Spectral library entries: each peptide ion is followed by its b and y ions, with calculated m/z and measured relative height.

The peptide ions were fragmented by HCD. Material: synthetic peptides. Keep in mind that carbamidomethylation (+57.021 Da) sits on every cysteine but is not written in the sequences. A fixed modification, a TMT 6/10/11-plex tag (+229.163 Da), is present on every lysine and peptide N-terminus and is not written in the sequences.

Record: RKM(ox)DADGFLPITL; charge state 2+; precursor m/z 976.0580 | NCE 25
233.150 140 y2
443.286 639 y4
556.370 80 y5
596.331 999 b6^2+
624.842 70 b7^2+
698.376 180 b8^2+
754.918 649 b9^2+
760.460 130 y7
803.445 110 b10^2+
859.987 500 b11^2+
910.511 250 b12^2+
946.524 100 y9
1005.592 180 b4
1191.656 230 b6
1395.745 110 b8
1508.830 200 b9

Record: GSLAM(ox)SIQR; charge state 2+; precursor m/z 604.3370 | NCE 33
175.119 999 y1
287.192 170 b1
303.178 90 y2
374.224 190 b2
416.262 160 y3
487.308 220 b3
503.294 150 y4
558.345 430 b4
650.329 30 y5
705.380 160 b5
721.366 50 y6
792.412 210 b6
834.450 30 y7
905.496 160 b7
921.482 40 y8
1033.555 100 b8

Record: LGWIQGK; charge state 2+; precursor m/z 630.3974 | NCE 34
343.254 869 b1
376.276 210 y1
400.276 529 b2
433.297 659 y2
561.356 999 y3
586.355 869 b3
674.440 699 y4
699.439 519 b4
827.498 320 b5
860.519 210 y5
884.519 70 b6
917.541 779 y6

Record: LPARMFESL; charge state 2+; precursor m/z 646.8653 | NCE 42
132.102 180 y1
219.134 220 y2
334.226 340 b4^2+
343.254 999 b1
399.747 30 b5^2+
440.307 50 b2
473.281 60 b6^2+
511.344 180 b3
537.802 210 b7^2+
581.318 100 b8^2+
667.445 20 b4
853.424 30 y7
950.476 809 y8

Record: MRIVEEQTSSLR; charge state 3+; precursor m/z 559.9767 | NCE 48
175.119 999 y1
259.160 494 b2^2+
288.203 116 y2
315.702 32 b3^2+
361.211 263 b1
365.236 105 b4^2+
375.235 126 y3
429.757 252 b5^2+
462.267 252 y4
494.278 337 b6^2+
517.312 53 b2
558.308 263 b7^2+
563.315 221 y5
608.831 74 b8^2+
691.373 137 y6
729.464 21 b4
820.416 95 y7
858.507 42 b5
949.458 84 y8
987.549 53 b6
1048.527 63 y9
1161.611 21 y10

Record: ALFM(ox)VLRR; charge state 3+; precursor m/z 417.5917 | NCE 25
175.119 769 y1
222.656 100 y3^2+
272.190 150 y4^2+
301.207 140 b1
331.220 90 y2
345.708 60 y5^2+
414.291 739 b2
444.304 250 y3
475.784 50 y7^2+
538.828 490 b7^2+
543.373 150 y4
561.360 999 b3
690.408 20 y5
708.395 240 b4
807.464 80 b5

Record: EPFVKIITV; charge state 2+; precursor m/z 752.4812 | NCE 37
219.134 40 y2
332.218 70 y3
359.213 999 b1
456.266 40 b2
530.334 470 b5^2+
573.378 130 y8^2+
586.876 529 b6^2+
603.334 100 b3
643.418 370 b7^2+
693.942 120 b8^2+
702.402 110 b4
802.560 100 y5
901.628 30 y6
1048.697 10 y7
1059.660 10 b5
1145.750 220 y8

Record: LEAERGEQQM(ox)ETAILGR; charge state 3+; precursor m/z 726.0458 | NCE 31
175.119 580 y1
232.140 175 y2
343.254 310 b1
345.224 175 y3
414.742 324 b5^2+
458.309 108 y4
472.297 310 b2
507.775 580 b7^2+
529.346 162 y5
571.804 270 b8^2+
630.393 446 y6
635.833 297 b9^2+
672.377 648 b4
709.351 108 b10^2+
752.880 135 y13^2+
759.436 486 y7
773.872 270 b11^2+
824.396 135 b12^2+
852.920 135 y15^2+
859.914 999 b13^2+
906.471 149 y8
916.456 985 b14^2+
917.442 688 y16^2+
972.999 122 b15^2+
1001.509 459 b16^2+

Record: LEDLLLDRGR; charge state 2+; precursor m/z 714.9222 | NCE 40
175.119 320 y1
232.140 490 y2
343.254 310 b1
388.242 460 y3
421.764 50 y7^2+
472.297 210 b2
479.277 30 y8^2+
503.268 20 y4
587.324 999 b3
599.356 110 b8^2+
616.353 20 y5
627.866 200 b9^2+
700.408 410 b4
729.437 20 y6
813.492 380 b5
926.576 120 b6
957.548 30 y8
1041.603 300 b7
1086.590 20 y9

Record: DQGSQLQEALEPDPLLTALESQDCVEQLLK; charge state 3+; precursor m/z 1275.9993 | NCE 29
376.276 609 y1
489.360 270 y2
602.444 140 y3
617.309 20 b4
730.502 130 y4
745.368 80 b5
858.452 110 b6
859.545 190 y5
958.613 30 y6
986.510 120 b7
1115.553 170 b8
1118.644 120 y7
1186.590 230 b9
1199.641 160 y19^2+
1233.671 230 y8
1299.674 360 b10
1361.730 100 y9
1428.717 999 b11
1448.762 280 y10
1577.804 140 y11
1640.797 90 b13
1690.888 30 y12
1862.973 40 y14

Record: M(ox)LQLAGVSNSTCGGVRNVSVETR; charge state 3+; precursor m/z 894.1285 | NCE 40
175.119 480 y1
276.167 999 y2
296.158 20 y5^2+
377.206 140 b1
405.209 60 y3
490.290 60 b2
504.278 80 y4
558.810 20 y10^2+
587.320 40 y11^2+
591.310 140 y5
618.348 110 b3
667.336 20 y12^2+
690.378 100 y6
731.432 60 b4
761.376 30 y14^2+
802.469 40 b5
804.421 170 y7
818.397 30 y15^2+
859.491 100 b6
861.913 50 y16^2+
911.447 40 y17^2+
939.958 80 y18^2+
958.559 20 b7
975.477 130 y19^2+
1032.019 100 y20^2+
1096.048 90 y21^2+
1152.590 70 y22^2+

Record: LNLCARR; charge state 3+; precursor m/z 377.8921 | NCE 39
166.114 10 y2^2+
175.119 719 y1
201.632 70 y3^2+
281.648 40 y4^2+
331.220 20 y2
338.190 60 y5^2+
343.254 599 b1
395.211 190 y6^2+
402.257 50 y3
457.297 999 b2
562.288 50 y4
570.381 140 b3
730.412 30 b4
789.415 20 y6
801.449 20 b5